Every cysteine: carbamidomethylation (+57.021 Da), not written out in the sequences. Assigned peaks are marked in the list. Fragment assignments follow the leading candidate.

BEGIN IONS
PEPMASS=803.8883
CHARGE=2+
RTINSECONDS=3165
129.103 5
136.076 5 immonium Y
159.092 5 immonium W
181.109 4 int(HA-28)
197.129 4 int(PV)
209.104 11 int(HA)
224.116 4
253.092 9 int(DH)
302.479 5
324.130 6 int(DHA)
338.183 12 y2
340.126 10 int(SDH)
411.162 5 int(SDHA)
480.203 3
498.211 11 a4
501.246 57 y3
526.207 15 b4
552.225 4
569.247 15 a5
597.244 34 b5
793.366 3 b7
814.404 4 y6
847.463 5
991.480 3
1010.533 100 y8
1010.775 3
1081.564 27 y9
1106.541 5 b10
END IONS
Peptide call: WSDHAPVVVDYRY, probability 99%
Modified residues: none
Elemental formula: C75H103N19O21
Calculated mass: 1605.7576 Da
Error: +2.8 ppm
Matched intensity: 91%
Cleavages seen: 5 of 12
Precursor neutral mass: 1605.762 Da
Order not shown by the fragments: W1-H4, P6-V7, V8-D10, R12-Y13

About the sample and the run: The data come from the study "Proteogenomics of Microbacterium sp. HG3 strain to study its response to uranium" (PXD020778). Origin (species): Microbacterium sp. Proteins were separated by SDS-PAGE, gel bands were excised and digested with trypsin, and peptides were analysed by nanoLC-MS/MS with a 180-min gradient on a Q Exactive HF. Cleavage enzyme: trypsin. The peptides were measured on Q Exactive HF.